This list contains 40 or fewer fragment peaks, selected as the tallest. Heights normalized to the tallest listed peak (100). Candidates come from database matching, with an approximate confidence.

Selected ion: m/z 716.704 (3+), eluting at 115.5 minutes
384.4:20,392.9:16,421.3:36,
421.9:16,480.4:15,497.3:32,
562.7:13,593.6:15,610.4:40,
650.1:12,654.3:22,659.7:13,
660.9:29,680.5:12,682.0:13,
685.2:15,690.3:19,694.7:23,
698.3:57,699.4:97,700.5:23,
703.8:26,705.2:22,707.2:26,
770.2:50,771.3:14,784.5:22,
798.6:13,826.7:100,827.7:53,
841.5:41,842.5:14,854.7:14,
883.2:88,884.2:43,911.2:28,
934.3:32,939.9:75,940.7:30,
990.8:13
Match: GNVLIIDENGPGKPPD[Carbamidomethyl]DNVK
Match probability: 0.20
Close rivals: GNVLIIDENGPGKPPDD[Carbamidomethyl]NVK, probability 0.15; something unlisted, probability 0.65
The site of the modification is ambiguous.
Precursor neutral mass: 2147.090 Da
Peak labels, assuming the first: 841.5 is y7, 421.3 is y7++, 562.7 is y10++ +PGK, 770.2 is y14++, 826.7 is y15++ +I, 883.2 is y16++ +I, 939.9 is y17++ +L, 384.4 is b4, 497.3 is b5 +I, 610.4 is b6 +I, 480.4 is b5-NH3, 842.5 is y7 M+1

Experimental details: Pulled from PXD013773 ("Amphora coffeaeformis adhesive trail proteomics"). Source organism: Amphora coffeiformis. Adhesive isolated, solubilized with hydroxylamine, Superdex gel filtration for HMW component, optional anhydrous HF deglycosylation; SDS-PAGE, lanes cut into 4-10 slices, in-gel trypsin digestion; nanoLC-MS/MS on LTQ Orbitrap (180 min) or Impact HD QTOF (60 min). Experimental condition: material: adhesive trail material. Protease: trypsin. Peptide fragmentation: CID. Expect fragment mass errors of up to 0.5 m/z.